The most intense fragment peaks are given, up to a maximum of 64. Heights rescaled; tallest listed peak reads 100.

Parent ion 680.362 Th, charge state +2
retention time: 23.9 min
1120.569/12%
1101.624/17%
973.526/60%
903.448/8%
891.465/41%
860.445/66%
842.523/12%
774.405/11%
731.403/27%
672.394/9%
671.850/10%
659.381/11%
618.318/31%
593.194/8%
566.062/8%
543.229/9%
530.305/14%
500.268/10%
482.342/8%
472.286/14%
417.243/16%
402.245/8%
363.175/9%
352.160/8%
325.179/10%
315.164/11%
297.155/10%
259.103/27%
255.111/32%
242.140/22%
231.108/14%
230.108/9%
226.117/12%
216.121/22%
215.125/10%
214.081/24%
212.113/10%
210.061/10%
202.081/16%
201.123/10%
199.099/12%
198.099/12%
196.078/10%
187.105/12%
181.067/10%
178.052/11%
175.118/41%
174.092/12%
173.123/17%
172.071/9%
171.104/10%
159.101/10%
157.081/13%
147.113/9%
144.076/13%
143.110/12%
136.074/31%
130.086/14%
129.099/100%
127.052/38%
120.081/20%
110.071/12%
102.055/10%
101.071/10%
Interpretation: [Carbamidomethyl]-NSKIEISELNR (leaning)
Observed mass: 1358.709 Da
Marked peaks:
mz,ion
175.118,y1
402.245,y3
618.318,y5
731.403,y6
860.445,y7
973.526,y8
1101.624,y9
172.071,b1
259.103,b2
315.164,b5++
144.076,a1
231.108,a2
671.850,parent-NH3++
102.055,imm. E

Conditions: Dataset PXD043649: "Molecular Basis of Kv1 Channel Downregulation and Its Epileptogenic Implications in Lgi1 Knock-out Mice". Species of origin: Mus musculus. The sample: extract: anti-Kv1.2 immunoprecipitate (CHAPS-solubilised). Enzyme: trypsin. The peptides were measured on Q Exactive.